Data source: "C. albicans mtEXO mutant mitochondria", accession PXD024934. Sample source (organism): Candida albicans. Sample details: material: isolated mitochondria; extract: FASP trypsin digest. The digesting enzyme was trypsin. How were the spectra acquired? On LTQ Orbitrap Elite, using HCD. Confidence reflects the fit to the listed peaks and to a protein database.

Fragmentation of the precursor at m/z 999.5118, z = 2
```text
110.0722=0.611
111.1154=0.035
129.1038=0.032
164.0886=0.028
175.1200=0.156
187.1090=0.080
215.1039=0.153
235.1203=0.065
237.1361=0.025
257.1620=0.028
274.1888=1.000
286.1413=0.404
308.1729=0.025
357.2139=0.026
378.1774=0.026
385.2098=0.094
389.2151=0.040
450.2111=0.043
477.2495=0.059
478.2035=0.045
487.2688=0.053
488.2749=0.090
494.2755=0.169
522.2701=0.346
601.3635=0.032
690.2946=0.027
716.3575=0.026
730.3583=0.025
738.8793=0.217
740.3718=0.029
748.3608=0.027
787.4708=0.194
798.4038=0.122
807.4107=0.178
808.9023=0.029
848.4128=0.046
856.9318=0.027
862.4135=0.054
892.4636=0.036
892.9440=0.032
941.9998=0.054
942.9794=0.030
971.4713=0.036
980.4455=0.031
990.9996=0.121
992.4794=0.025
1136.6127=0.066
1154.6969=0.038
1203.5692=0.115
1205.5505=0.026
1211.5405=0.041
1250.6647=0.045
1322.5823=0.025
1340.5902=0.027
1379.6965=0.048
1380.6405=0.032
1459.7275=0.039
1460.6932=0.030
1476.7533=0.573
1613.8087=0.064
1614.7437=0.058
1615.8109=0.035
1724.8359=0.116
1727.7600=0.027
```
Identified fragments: 110.0722 is imm. H, 175.1200 is y1, 187.1090 is a2, 215.1039 is b2, 235.1203 is internal-HP, 237.1361 is internal-VH, 257.1620 is y2-NH3, 274.1888 is y2, 286.1413 is b3, 308.1729 is internal-AVH, 357.2139 is a4, 385.2098 is b4, 389.2151 is y3, 478.2035 is internal-HPEN, 494.2755 is a5, 522.2701 is b5, 601.3635 is y5, 730.3583 is b7-H2O, 738.8793 is y13²⁺, 748.3608 is b7, 787.4708 is y7, 798.4038 is y14-H2O²⁺, 807.4107 is y14²⁺, 862.4135 is b8, 892.4636 is y16²⁺, 941.9998 is y17²⁺, 990.9996 is p-NH3²⁺, 1136.6127 is y10, 1211.5405 is b11, 1250.6647 is y11, 1379.6965 is y12, 1459.7275 is y13-NH3, 1476.7533 is y13, 1613.8087 is y14, 1724.8359 is b16
Best match: DVAVHPENHPDSVLVDVR
Estimated probability: 0.98
Explained intensity: 83%
Bonds covered: 13 of 17
Source protein: Thiosulfate sulfurtransferase (CAALFM_CR07020WA, A0A1D8PTD8)
Species: Candida albicans